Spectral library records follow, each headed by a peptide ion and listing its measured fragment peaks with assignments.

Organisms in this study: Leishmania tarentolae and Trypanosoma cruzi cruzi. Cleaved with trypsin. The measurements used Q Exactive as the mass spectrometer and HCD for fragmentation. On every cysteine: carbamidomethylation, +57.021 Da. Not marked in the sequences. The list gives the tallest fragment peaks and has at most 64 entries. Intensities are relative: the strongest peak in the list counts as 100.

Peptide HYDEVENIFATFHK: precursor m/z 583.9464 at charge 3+
121.084 10
123.988 6
129.102 29 y1-18
130.050 6
130.087 8 y1-17
134.993 7
136.076 28 immonium Y
147.113 13 y1
156.077 18
159.091 6
175.119 12
178.053 7
183.113 6
191.118 12 internal FA-28
200.139 17
210.025 91
219.113 7 internal FA
221.030 10
226.082 23 internal EN-18
233.165 10
244.093 18 internal EN
257.141 6 internal FH-28
266.162 35 y2-18
273.134 15 a2
284.172 64 y2
285.135 17 internal FH
285.171 5
294.144 11
301.129 30 b2
320.160 6 internal FAT
375.235 9
386.180 11 internal TFH
388.017 8
390.013 7
398.146 14 b3-18
416.156 15 b3
428.049 16
429.223 7
430.046 8
431.239 25 y3
457.219 12 internal ATFH
478.290 7
490.263 8
532.289 35 y4
545.199 65 b4
576.291 17
589.327 17
603.326 64 y5
604.319 12
616.272 11 a5
622.299 11
626.254 6 b5-18
644.267 78 b5
732.386 9 y6-18
736.398 11
745.314 8 a6
750.393 100 y6
773.309 60 b6
859.365 11
863.479 11 y7
887.354 85 b7
899.461 7
977.524 8 y8
1000.428 18 b8
Est. probability: 0.99

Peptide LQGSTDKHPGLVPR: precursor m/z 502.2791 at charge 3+
110.072 16 immonium H
112.087 2 immonium R-17
129.102 35
131.118 50
133.043 3
149.023 4
155.081 5 internal PG
157.133 3
167.055 3
171.077 2
175.120 7 y1
186.086 3 internal QG
208.097 8
214.155 3 a2
225.123 18 b2-17
226.120 4
228.098 3
231.124 25
242.150 25 b2
244.129 6 internal DK
255.145 8 y2-17
266.161 5 internal KH
268.166 2 internal PGL
272.172 13 y2
299.062 7
299.171 4 b3
319.703 20 y6^2+
327.165 3
343.123 2
359.668 2
361.136 4 internal GSTD
367.232 3 internal PGLV
371.240 8 y3
379.226 4
388.233 7 y7^2+
407.697 2
415.037 3
452.279 4 y8^2+
458.579 3
458.909 6
471.180 2
484.325 5 y4
541.346 20 y5
551.255 2
557.378 3
590.268 2
598.294 2
608.278 25
613.831 2
623.339 2 y12-18^2+
623.837 4
626.289 3
632.343 29 y12^2+
638.398 100 y6
638.509 3
687.860 9 y13-17^2+
696.376 3 y13^2+
709.320 2
718.324 2
719.310 11
775.457 24 y7
819.381 3
849.430 7
903.551 3 y8
Est. probability: 0.99

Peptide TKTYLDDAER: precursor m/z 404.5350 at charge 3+
84.045 9 immonium E-18
84.081 40 immonium K-17
86.097 48 immonium L/I
88.040 6 immonium D
91.055 3
97.675 14
110.072 26
112.087 14 immonium R-17
115.087 5
120.081 36
129.102 100
129.112 4 immonium R
130.087 3
136.076 46 immonium Y
141.103 13
148.017 2
154.097 2
155.118 2
157.108 4 y1-18
158.092 3 y1-17
159.077 3
169.097 7
175.119 58 y1
182.092 6
200.139 3
205.097 2
210.024 3
212.140 3 b2-18
221.746 2
223.064 5
223.108 8
230.149 3 b2
233.164 5
235.108 35
237.123 6
241.130 3
261.159 3
263.103 14
269.125 4
272.172 8
279.010 5
299.062 6
303.213 3
304.162 5 y2
346.712 10
375.198 16 y3
376.195 3
409.228 2
415.241 12
432.268 6
485.253 2
490.225 11 y4
494.260 6 b4
528.324 17
529.321 2
545.351 5
587.238 4 y5-18
605.253 12 y5
633.334 5
651.343 6
658.856 3
718.333 2 y6
762.580 3
1167.056 2
Est. probability: 0.98